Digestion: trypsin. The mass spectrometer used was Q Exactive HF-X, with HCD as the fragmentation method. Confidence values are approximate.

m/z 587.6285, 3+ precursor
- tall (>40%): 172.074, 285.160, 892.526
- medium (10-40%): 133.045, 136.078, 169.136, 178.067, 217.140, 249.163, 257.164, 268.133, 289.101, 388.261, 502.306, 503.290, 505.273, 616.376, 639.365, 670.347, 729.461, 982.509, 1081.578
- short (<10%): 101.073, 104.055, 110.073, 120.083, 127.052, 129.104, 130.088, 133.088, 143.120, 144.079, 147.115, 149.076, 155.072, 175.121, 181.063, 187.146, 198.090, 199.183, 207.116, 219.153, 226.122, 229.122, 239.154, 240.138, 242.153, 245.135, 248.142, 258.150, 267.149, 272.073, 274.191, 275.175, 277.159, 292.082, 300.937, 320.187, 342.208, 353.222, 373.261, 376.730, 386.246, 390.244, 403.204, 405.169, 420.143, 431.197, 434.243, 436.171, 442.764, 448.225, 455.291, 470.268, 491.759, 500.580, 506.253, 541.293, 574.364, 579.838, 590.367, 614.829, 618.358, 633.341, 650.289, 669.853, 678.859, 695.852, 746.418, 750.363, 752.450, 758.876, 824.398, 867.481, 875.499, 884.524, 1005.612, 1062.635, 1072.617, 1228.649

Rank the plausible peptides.
1) IMC(cam)QFVDDIHEVVR	99%

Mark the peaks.
m/z 101.073: immonium Q
m/z 104.055: immonium M
m/z 110.073: immonium H
m/z 120.083: immonium F
m/z 133.045: immonium C(cam)
m/z 175.121: y1
m/z 217.140: a2
m/z 245.135: b2
m/z 257.164: y2-NH3
m/z 274.191: y2
m/z 320.187: y5^2
m/z 373.261: y3
m/z 376.730: y6^2
m/z 405.169: b3
m/z 420.143: internal-MC(cam)Q
m/z 434.243: y7^2
m/z 436.171: internal-C(cam)QF
m/z 491.759: y8^2
m/z 502.306: y4
m/z 506.253: y12^3
m/z 541.293: y9^2
m/z 614.829: y10^2
m/z 639.365: y5
m/z 669.853: y11-H2O^2
m/z 670.347: y11-NH3^2
m/z 678.859: y11^2
m/z 750.363: y12-NH3^2
m/z 752.450: y6
m/z 758.876: y12^2
m/z 824.398: y13^2
m/z 867.481: y7
m/z 982.509: y8
m/z 1081.578: y9
m/z 1228.649: y10